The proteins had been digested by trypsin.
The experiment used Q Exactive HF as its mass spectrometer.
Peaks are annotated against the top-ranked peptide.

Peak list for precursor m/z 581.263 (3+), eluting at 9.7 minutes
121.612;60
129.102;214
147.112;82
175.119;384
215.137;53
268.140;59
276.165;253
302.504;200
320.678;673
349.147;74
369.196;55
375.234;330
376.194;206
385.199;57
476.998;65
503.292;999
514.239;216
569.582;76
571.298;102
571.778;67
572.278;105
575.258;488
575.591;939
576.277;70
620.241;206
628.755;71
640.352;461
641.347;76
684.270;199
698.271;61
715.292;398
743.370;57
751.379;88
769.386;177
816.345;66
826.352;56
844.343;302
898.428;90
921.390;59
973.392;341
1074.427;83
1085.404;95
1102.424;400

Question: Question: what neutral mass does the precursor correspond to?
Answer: In daltons, 1740.767, from (m/z − 1.00728) × 3.

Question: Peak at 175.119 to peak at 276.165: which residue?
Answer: Gap of 101.046 observed, consistent with residue mass 101.048 for threonine (T).

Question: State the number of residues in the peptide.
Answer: 14 amino acid residues.

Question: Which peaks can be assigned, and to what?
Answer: y1 at 175.12, b2-NH3 at 268.14, y2 at 276.17, y5^2 at 320.68, b6-H2O^2 at 349.15, y3 at 375.23, y6-H2O^2 at 376.19, y6^2 at 385.20, y4 at 503.29, y8^2 at 514.24, precursor-H2O^3 at 575.26, precursor-NH3^3 at 575.59, b10^2 at 620.24, y5 at 640.35, b11^2 at 684.27, b6-NH3 at 698.27, b6 at 715.29, y6-H2O at 751.38, y6 at 769.39, a7 at 816.35, b7 at 844.34, y7 at 898.43, b8 at 973.39, a9 at 1074.43, b9-NH3 at 1085.40, b9 at 1102.42

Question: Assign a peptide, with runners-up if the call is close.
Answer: QREGEDEEEHQVTR, probability 99%

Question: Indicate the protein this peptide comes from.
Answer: Histone RNA hairpin-binding protein RNA-binding domain-containing protein (100118716, A0A7M7GCV0), residues 147 to 160.

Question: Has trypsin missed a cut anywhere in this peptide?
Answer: 1, C-terminal to R2.

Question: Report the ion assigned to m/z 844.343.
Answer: m/z 844.343 is due to b7, that is, the first 7 residues (QREGEDE), charge 1+.

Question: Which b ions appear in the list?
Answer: b6, b7, b8, b9, b10 and b11.